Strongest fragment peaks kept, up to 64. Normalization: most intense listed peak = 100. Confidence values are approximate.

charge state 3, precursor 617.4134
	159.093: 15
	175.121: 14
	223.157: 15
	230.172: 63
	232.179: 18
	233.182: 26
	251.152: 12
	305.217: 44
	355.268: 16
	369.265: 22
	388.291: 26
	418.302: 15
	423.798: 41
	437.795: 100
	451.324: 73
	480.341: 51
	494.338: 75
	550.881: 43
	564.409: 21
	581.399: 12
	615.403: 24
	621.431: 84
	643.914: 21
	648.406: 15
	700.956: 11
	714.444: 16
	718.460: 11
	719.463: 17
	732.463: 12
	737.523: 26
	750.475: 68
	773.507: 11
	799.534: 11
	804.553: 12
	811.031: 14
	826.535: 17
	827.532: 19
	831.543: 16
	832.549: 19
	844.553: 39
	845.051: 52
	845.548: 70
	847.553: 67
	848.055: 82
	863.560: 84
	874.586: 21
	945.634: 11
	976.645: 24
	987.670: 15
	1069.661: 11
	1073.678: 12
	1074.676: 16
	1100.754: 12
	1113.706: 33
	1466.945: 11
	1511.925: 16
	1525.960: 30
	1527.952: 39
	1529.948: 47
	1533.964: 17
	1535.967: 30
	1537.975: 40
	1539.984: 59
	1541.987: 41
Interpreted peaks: 437.795 [b2^2], 863.560 [y5], 621.431 [y3], 494.338 [b3^2], 451.324 [y1], 845.548 [y5-18], 750.475 [y4], 305.217 [cleaved tag], 550.881 [b4^2], 1113.706 [y7], 737.523 [b1], 615.403 [b5^2], 976.645 [y6], 369.265 [b1^2], 564.409 [y2], 643.914 [b6^2], 874.586 [b2], 223.157 [internal HI-28], 987.670 [b3], 1100.754 [b4], 732.463 [y4-18], 251.152 [internal HI]
Top candidate: (+304.21)-K(+304.21)HIIEGLK(+304.21) (99%)
Theoretical neutral mass: 1849.1971 Da
Matched intensity: 45%
Precursor neutral mass: 1849.218 Da
Order not fixed by the main ion series: none

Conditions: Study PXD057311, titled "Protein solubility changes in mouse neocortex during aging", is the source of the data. The sample comes from Mus musculus. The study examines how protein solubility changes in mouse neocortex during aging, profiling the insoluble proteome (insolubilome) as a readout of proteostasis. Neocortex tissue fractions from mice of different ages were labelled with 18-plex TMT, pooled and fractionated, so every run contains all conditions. Experimental condition: run type: fraction series; material: neocortex; fraction: basic pH fraction 30. Proteolysis: trypsin. These are HCD spectra acquired on Orbitrap Exploris 480.